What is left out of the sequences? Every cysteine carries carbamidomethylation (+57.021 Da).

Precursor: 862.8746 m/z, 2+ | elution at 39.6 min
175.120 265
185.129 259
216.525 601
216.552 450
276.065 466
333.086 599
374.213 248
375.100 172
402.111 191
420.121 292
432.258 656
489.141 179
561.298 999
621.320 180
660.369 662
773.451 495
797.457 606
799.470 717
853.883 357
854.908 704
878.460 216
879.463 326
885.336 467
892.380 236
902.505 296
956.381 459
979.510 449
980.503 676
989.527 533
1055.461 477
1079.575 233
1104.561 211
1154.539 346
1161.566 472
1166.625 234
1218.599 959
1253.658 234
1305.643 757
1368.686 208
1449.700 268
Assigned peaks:
- y1+ +R, 175.120
- y4+ +GTV, 432.258
- y5+ +E, 561.298
- y6+ +V, 660.369
- y7+ +L, 773.451
- y8+ +E, 902.505
- y9+ +S, 989.527
- y10+ +D, 1104.561
- y11+ +G, 1161.566
- y12+ +G, 1218.599
- y13+ +S, 1305.643
- y15+ +GS, 1449.700
- b2+ +CD, 276.065
- b3+ +G, 333.086
- b4+ +S, 420.121
- b4-H2O+, 402.111
- b5-H2O+, 489.141
- p-H2O++, 853.883
Putative peptide: CDGSSGGDSELVEGTVR (confidence 99%)
Theoretical neutral mass: 1723.7319 Da; Intensity explained: 50%; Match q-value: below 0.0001; Protein match: Biorientation of chromosomes in cell division 1 like 1 (BOD1L1, A0AAA9T5M5); Protein positions: 1655-1671; Stretches of unproven order: C1-D2, G14-V16

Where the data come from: Material from Bos taurus was analysed. Conditions of this sample: material: testes parenchyma. The proteins were cleaved with trypsin. Spectra from Q Exactive, fragmentation method HCD.